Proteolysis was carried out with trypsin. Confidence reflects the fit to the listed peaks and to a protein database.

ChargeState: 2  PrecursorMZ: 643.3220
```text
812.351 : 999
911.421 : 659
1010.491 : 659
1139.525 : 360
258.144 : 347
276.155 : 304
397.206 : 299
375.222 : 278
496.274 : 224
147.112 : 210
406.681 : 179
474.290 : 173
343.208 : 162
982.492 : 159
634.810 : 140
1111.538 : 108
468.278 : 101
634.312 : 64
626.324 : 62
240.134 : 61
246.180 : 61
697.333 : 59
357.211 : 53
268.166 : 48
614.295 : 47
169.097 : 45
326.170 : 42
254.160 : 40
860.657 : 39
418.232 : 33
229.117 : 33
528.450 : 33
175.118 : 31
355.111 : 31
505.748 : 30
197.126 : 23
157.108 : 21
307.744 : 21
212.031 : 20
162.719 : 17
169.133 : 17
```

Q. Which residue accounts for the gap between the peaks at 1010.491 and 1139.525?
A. The residue matching the gap of 129.034 is glutamate (E), residue mass 129.043.

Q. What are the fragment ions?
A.
y1 +K 147.11
y2 +E 276.16
y3 +V 375.22
y4 +V 474.29
b2 +RP 254.16
b6 697.33
b7 +D 812.35
b7 2+ 406.68
b8 +V 911.42
b9 +V 1010.49
b9 2+ 505.75
b10 +E 1139.53
y2-H2O 258.14
y3-H2O 357.21
y10-H2O 1111.54
a9 982.49
prec-H2O 2+ 634.31
prec-NH3 2+ 634.81
int VE 229.12

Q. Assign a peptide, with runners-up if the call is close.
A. RPEEANDVVEK (confidence 0.99)

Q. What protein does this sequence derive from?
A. Uncharacterized protein AT4g28820 (F16A16.70, Q9SVU9), residues 90 to 100; it is shared, with other genes numbering 5.

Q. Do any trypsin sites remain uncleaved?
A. Count: 0.

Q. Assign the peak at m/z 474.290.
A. The annotation at m/z 474.290 is y4, which stands for the last 4 residues (VVEK), charge 1+.

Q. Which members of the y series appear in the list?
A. y1, y2, y3 and y4.